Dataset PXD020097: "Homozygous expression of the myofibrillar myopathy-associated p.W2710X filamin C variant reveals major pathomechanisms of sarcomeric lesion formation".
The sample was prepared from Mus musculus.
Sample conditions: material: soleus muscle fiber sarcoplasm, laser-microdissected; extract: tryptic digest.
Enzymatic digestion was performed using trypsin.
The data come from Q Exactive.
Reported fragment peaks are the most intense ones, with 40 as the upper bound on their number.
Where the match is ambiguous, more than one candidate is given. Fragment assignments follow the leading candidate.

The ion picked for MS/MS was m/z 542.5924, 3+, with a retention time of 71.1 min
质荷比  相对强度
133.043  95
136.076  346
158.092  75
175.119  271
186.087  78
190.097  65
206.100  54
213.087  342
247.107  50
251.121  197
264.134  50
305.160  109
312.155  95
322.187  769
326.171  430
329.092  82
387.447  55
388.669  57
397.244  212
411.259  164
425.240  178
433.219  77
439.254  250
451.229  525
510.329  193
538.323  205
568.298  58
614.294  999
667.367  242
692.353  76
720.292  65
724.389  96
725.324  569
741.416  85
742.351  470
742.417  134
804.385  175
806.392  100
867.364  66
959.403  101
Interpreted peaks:
| m/z | ion |
|---|---|
| 175.119 | y1 |
| 322.187 | y2 |
| 451.229 | y3 |
| 614.294 | y4 |
| 742.351 | y5 |
| 959.403 | y7 |
| 312.155 | b3 |
| 425.240 | b4 |
| 538.323 | b5 |
| 667.367 | b6 |
| 724.389 | b7 |
| 158.092 | y1-NH3 |
| 305.160 | y2-NH3 |
| 433.219 | y3-H2O |
| 725.324 | y5-NH3 |
| 397.244 | a4 |
| 510.329 | a5 |
| 213.087 | internal PD |
| 326.171 | internal PDL |
| 439.254 | internal PDLL |
| 568.298 | internal PDLLE |
| 133.043 | C(cam) immonium |
| 136.076 | Y immonium |
Interpretation: VPDLLEGC(cam)QYEFR, very strong
Modified residues: carbamidomethylation on C8 | Elemental formula: C72H108N18O23S | Backbone bonds with an ion: 10 of 12 | Protein: Titin (Ttn, A2ASS6) | Protein positions: 18862-18874 | Protein's organism: Mus musculus